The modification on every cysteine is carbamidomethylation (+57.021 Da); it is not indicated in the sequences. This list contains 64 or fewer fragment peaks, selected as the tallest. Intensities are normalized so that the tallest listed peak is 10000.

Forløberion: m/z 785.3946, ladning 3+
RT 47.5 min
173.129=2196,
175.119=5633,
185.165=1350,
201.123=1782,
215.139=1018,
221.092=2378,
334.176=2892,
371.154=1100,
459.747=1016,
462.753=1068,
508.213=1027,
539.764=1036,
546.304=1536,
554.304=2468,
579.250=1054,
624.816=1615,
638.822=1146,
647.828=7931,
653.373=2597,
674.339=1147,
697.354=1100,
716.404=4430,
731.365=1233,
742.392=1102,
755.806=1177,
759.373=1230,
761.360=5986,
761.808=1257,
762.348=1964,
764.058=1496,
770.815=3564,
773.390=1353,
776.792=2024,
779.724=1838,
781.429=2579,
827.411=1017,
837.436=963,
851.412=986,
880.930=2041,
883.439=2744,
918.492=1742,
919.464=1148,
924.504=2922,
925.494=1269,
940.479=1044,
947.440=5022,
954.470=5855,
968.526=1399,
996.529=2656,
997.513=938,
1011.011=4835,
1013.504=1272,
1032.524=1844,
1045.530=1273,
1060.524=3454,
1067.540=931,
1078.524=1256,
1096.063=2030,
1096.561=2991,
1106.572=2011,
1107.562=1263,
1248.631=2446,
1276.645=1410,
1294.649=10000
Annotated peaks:
175.12 → y1
546.30 → y5
716.40 → y7
924.50 → y9
462.75 → y9 2+
1294.65 → y13
647.83 → y13 2+
997.51 → y19 2+
761.36 → b7
947.44 → b8
1060.52 → b9
1276.65 → y13-H2O
638.82 → y13-H2O 2+
883.44 → b8-CH4SO
996.53 → b9-CH4SO
1032.52 → a9
764.06 → parent-CH4SO 3+
779.72 → parent-NH3 3+
371.15 → int(PGTD)
508.21 → int(PGTDH)
579.25 → int(PGTDHA)
Proposed peptide: M(+15.99)RGDATLWIPGTDHAGIATQAR (90%)
Modifications: oxidation on M1
Molecular formula: C100H160N32O32S
Precursor error: +1.0 ppm
Explained intensity: 46%
Bonds covered: 8 of 21
Observed mass: 2353.162 Da

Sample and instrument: This sample is of Moorella thermoacetica ATCC 39073 origin. Sample conditions: strain: ATCC 39073; material: spores; treatment: sporulation at 55 °C; medium: meat liver agar; extract: total spore protein extract. Protease used: trypsin. The measurements used Exactive Plus as the mass spectrometer and HCD for fragmentation.